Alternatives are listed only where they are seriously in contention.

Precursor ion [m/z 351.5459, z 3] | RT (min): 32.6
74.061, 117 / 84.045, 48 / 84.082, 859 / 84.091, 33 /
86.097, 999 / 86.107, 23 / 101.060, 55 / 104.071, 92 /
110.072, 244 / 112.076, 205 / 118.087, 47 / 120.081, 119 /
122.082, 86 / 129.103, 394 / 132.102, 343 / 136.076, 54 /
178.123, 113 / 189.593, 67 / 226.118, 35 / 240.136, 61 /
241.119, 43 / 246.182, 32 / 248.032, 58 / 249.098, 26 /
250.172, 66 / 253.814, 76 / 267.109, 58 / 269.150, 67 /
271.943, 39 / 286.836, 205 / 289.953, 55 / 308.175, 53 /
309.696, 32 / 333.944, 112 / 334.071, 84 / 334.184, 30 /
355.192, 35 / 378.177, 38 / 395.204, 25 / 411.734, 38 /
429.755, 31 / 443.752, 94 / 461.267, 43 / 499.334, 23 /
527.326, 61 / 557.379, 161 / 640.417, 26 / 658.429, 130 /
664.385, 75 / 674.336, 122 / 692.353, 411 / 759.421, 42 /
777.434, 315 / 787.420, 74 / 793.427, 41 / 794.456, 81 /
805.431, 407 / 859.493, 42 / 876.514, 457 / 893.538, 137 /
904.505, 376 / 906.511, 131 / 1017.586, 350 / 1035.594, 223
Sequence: KEHTGRLVI (0.99)
PTMs: none
Theoretical neutral mass: 1051.6138 Da
Intensity explained: 51%
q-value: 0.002
From protein: Small acidic protein (SMAP, O00193)
Position in protein: 50-58
Organism: Homo sapiens
Identified fragments:
imm T 74.061
imm E-H2O 84.045
imm K-NH3 84.082
imm L/I 86.097
imm H 110.072
y1 132.102
b3-NH3(2+) 189.593
b2-H2O 240.136
b2-NH3 241.119
b6(2+) 355.192
b3-NH3 378.177
b3 395.204
b7(2+) 411.734
b8(2+) 461.267
y5 557.379
y6-H2O 640.417
y6 658.429
b6-NH3 692.353
b7-NH3 805.431
b8-NH3 904.505
y8-H2O 906.511

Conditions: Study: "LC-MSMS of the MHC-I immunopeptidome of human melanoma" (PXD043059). The origin of the sample is Homo sapiens. Sample conditions: extract: MHC class I immunoprecipitated peptides. A protease was not used on the sample before the peptides were measured. Note that the instrument was orbitrap.